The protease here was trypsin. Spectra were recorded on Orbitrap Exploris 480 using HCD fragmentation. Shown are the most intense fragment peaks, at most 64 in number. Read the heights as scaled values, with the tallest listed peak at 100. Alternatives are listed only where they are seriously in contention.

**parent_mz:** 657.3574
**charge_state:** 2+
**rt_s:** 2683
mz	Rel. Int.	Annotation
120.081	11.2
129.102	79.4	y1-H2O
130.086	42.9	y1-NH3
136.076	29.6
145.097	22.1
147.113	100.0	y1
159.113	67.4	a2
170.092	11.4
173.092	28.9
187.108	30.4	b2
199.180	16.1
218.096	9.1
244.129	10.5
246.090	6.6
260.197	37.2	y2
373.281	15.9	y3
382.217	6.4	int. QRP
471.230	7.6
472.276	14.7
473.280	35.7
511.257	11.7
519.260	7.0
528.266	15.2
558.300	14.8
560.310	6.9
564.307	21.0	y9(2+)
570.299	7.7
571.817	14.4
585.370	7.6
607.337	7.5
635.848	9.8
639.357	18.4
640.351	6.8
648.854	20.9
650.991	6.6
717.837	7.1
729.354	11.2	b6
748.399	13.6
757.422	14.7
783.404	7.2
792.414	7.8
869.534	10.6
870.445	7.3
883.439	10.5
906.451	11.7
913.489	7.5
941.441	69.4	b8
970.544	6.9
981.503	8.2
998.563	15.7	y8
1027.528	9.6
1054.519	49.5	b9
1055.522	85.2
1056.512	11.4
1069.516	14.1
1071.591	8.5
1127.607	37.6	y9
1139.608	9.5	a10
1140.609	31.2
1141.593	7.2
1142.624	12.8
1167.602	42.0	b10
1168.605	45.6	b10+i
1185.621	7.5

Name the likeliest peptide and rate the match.
SVEEQRPDILK
Reliability: 0.98

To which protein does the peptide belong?
Putative multidrug resistance protein EmrK (emrK, A0A6N2UKJ6, Bacteroides intestinalis), residues 85 to 95; the same sequence is also encoded elsewhere (other genes: 7).